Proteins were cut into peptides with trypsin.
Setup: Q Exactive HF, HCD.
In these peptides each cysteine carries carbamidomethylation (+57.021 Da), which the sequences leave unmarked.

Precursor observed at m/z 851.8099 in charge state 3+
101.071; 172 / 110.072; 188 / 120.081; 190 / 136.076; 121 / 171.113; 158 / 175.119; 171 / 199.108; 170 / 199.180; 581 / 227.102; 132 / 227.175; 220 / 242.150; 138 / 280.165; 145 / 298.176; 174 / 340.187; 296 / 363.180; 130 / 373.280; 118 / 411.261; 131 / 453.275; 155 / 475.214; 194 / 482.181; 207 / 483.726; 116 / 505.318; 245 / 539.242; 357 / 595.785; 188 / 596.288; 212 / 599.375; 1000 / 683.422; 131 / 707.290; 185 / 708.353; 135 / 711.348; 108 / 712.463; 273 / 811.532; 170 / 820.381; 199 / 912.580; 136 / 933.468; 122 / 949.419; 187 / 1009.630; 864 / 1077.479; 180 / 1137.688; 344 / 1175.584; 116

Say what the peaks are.
ion	m/z
y3 +LLK	373.280
y5 +PE	599.375
y6 +L	712.463
y7 +V	811.532
y8 +T	912.580
y9 +P	1009.630
y9++	505.318
y11 +GA	1137.688
b2 +LL	227.175
b4 +PS	411.261
b6 +HC	708.353
b8 +PQ	933.468
b10 +LE	1175.584
a2	199.180
internal LG	171.113
internal PT	199.108
internal PE	227.102
internal QL	242.150
internal LPS-H2O	280.165
internal LPS	298.176
internal LPE	340.187
internal LPEL	453.275
internal PSHC	482.181
internal PSHCPQ	707.290
imm. Q	101.071
imm. H	110.072

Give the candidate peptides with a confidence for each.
{"LLPSHCPQLEQLGAPTVLPELLK": 0.99}

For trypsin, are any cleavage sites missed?
The peptide contains none.

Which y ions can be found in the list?
y3, y5, y6, y7, y8, y9 and y11.

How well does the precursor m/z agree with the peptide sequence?
The deviation from the calculated m/z of 851.8085 is +1.7 ppm.

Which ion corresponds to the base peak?
The peak at m/z 599.375 is y5: the last 5 residues (PELLK), charge 1+.